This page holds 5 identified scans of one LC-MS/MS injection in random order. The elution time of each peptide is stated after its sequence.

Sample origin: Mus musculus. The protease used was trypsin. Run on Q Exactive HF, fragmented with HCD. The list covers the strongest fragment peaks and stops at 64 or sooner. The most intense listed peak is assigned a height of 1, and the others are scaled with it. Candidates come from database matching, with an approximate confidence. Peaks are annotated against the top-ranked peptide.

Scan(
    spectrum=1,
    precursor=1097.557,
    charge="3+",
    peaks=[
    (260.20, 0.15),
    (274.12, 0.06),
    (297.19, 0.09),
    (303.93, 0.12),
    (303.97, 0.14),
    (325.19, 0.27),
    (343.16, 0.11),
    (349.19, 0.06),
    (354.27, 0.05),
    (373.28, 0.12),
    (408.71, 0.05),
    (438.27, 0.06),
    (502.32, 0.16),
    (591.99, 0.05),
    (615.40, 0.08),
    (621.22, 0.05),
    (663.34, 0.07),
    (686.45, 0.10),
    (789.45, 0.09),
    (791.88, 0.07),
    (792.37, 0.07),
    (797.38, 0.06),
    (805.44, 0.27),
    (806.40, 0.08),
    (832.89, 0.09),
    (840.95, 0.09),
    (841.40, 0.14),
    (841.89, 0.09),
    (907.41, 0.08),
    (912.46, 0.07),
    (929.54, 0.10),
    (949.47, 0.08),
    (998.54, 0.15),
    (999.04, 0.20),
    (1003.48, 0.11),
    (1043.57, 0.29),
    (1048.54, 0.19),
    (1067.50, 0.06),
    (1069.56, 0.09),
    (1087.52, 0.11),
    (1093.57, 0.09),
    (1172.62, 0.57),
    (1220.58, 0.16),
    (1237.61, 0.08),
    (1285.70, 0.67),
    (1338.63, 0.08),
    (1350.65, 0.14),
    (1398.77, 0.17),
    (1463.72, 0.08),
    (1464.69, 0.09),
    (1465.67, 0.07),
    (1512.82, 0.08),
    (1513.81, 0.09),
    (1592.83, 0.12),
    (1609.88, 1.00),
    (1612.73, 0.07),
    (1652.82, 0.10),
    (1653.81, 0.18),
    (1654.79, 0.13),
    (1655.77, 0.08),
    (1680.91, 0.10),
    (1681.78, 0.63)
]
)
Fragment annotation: y2+ = 260.20; y3+ = 373.28; y4+ = 502.32; y5+ = 615.40; y6+ = 686.45; y8+ = 929.54; y9+ = 1043.57; y10+ = 1172.62; y11+ = 1285.70; y12+ = 1398.77; y13+ = 1512.82; y14+ = 1609.88; y14++ = 805.44; y15+ = 1680.91; y15++ = 840.95; y20++ = 1093.57; b6+ = 663.34; b9+ = 949.47; b10+ = 1048.54; b12+ = 1220.58; b17+ = 1681.78; b17++ = 841.40; b20++ = 1003.48; b26++ = 1338.63; y14-NH3+ = 1592.83; b17-NH3++ = 832.89; int(PNI) = 325.19; int(KYG) = 349.19; int(PNIL) = 438.27
Sequence: AKYGKDATNVGDEGGFAPNILENNEALELLK, 99%
Elution time: 74.6 minutes

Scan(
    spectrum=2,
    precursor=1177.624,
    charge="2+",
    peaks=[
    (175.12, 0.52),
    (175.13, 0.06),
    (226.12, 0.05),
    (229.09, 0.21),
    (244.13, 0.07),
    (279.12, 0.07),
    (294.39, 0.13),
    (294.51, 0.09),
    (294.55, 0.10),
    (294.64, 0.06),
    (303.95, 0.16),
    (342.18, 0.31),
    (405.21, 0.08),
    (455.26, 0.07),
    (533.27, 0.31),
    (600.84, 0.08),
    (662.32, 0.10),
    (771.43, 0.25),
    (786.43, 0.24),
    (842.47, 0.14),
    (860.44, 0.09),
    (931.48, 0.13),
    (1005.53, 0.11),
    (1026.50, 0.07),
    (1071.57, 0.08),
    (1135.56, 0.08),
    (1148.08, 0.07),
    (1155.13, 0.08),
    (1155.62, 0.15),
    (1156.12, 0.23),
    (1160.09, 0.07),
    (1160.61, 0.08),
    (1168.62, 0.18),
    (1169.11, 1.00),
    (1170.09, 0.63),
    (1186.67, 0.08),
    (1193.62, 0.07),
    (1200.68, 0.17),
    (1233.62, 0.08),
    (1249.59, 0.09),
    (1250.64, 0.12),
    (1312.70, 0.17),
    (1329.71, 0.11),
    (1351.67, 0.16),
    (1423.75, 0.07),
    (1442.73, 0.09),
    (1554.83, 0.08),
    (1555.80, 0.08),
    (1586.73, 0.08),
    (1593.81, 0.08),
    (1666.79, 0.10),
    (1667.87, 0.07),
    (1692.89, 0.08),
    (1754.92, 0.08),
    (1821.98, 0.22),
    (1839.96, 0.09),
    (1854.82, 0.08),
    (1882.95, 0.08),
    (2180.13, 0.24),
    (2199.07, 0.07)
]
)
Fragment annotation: y1+ = 175.12; y3+ = 405.21; y4+ = 533.27; y5+ = 662.32; y7+ = 860.44; y8+ = 931.48; y10+ = 1200.68; y10++ = 600.84; y11+ = 1329.71; y13++ = 786.43; b2+ = 229.09; b3+ = 342.18; b4+ = 455.26; b12+ = 1423.75; b16+ = 1821.98; b19+ = 2180.13; y11-NH3+ = 1312.70; y13-NH3+ = 1554.83; y15-NH3+ = 1754.92; y16-NH3+ = 1882.95; b11-NH3+ = 1250.64; precursor-H2O++ = 1168.62; precursor-NH3++ = 1169.11
Sequence: NNLLQAELEELRAVVEQTER, 99%
Elution time: 85.5 minutes

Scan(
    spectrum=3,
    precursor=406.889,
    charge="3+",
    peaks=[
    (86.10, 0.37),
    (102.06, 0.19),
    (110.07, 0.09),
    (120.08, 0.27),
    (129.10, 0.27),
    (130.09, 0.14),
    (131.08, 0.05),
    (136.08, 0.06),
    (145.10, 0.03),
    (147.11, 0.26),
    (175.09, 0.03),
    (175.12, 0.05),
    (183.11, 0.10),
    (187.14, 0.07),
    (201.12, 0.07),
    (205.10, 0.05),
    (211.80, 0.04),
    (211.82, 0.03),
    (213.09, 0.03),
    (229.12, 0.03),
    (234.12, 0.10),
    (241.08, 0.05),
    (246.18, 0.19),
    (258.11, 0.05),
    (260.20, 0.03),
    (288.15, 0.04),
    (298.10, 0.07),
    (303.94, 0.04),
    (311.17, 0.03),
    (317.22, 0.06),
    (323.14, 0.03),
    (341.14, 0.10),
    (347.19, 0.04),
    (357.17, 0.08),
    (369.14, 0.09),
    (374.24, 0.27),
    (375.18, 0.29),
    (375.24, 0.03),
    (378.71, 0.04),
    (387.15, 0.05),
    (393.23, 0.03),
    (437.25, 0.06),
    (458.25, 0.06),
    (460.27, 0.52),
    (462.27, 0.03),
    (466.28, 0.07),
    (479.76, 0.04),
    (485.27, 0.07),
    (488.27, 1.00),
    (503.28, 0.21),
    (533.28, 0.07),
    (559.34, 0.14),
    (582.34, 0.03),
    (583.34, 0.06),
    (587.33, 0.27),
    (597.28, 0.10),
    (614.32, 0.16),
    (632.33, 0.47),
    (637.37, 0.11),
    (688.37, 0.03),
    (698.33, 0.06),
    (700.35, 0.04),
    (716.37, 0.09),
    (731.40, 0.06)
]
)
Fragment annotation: y1+ = 147.11; y2+ = 246.18; y3+ = 317.22; y4+ = 374.24; y5+ = 503.28; y6+ = 632.33; y7+ = 731.40; b2+ = 288.15; b3+ = 375.18; b4+ = 488.27; b5+ = 587.33; b6+ = 716.37; y1-H2O+ = 129.10; y1-NH3+ = 130.09; y5-H2O+ = 485.27; y6-H2O+ = 614.32; b3-H2O+ = 357.17; a3+ = 347.19; a4+ = 460.27; a5+ = 559.34; int(SL-H2O) = 183.11; int(SL) = 201.12; int(VE) = 229.12; int(EGA) = 258.11; int(EEGA) = 387.15; L/I immonium = 86.10; E immonium = 102.06
Sequence: RMSLVEEGAVK, 99%
Elution time: 27.6 minutes

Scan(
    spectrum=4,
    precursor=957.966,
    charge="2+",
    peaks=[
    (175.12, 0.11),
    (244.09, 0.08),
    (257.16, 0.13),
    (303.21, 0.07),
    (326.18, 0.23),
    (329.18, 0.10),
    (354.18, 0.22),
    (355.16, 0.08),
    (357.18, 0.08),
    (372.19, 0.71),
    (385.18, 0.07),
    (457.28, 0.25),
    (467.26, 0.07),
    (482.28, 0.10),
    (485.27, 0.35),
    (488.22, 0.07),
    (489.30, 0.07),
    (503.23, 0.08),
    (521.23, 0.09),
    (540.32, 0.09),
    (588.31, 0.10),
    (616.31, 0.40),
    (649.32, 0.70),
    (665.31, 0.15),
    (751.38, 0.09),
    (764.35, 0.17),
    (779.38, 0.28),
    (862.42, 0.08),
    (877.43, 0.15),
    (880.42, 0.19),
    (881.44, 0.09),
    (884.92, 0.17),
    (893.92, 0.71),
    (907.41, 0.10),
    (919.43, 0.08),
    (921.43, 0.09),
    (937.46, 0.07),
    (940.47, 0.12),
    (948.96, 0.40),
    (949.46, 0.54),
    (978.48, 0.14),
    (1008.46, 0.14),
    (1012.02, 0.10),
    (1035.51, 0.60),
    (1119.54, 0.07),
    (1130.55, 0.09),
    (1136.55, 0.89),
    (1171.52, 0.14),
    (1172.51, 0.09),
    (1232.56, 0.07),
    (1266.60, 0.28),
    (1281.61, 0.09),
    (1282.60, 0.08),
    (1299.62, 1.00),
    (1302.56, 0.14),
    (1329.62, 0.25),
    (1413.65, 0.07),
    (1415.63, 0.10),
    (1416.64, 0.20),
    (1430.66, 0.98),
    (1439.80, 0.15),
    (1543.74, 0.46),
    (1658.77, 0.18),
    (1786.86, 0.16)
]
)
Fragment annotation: y2+ = 303.21; y3+ = 489.30; y4+ = 649.32; y5+ = 764.35; y6+ = 877.43; y7+ = 978.48; y8+ = 1035.51; y9+ = 1136.55; y10+ = 1299.62; y11+ = 1430.66; y12+ = 1543.74; y13+ = 1658.77; y15++ = 893.92; b3+ = 257.16; b4+ = 372.19; b5+ = 485.27; b6+ = 616.31; b7+ = 779.38; b8+ = 880.42; b12+ = 1266.60; b15++ = 884.92; y10-H2O+ = 1281.61; y10-NH3+ = 1282.60; b4-H2O+ = 354.18; b4-NH3+ = 355.16; b5-H2O+ = 467.26; b8-H2O+ = 862.42; b9-H2O+ = 919.43; a5+ = 457.28; a7+ = 751.38; precursor-H2O++ = 948.96; precursor-NH3++ = 949.46; int(GAD) = 244.09; int(GADI) = 357.18
Sequence: KGADIMYTGTLDC(cam)WRK, 99%
Elution time: 45.6 minutes

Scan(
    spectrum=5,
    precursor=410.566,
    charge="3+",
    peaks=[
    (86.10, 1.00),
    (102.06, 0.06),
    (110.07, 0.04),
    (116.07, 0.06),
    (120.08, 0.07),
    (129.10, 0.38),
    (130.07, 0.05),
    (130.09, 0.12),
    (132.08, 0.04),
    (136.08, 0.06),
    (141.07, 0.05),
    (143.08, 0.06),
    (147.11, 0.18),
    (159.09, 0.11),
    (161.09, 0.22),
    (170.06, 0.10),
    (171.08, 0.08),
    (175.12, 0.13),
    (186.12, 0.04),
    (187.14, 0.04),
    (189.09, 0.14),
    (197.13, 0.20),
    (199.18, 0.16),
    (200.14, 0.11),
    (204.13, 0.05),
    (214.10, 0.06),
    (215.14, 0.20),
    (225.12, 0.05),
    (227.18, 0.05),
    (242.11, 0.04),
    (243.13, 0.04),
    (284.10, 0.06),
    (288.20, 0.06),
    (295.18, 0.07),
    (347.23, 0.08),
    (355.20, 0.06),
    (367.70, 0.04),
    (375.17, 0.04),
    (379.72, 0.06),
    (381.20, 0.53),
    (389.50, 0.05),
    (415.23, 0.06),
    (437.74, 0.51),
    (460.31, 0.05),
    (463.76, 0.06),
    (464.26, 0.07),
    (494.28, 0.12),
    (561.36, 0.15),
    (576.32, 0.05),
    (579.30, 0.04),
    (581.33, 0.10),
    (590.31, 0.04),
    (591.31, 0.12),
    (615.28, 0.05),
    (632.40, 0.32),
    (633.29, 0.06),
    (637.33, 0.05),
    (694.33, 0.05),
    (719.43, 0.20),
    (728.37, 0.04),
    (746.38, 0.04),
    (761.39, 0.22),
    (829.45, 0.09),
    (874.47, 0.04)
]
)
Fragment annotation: y1+ = 147.11; y2+ = 204.13; y5++ = 295.18; y7+ = 761.39; y7++ = 381.20; y8+ = 874.47; y8++ = 437.74; y9++ = 494.28; b2+ = 243.13; y1-H2O+ = 129.10; y1-NH3+ = 130.09; y2-H2O+ = 186.12; y4-H2O+ = 415.23; b2-H2O+ = 225.12; a1+ = 102.06; a2+ = 215.14; int(LI-CO) = 199.18; int(LI) = 227.18; L/I immonium = 86.10
Sequence: ELIIGDRQTGK, 99%
Elution time: 26.1 minutes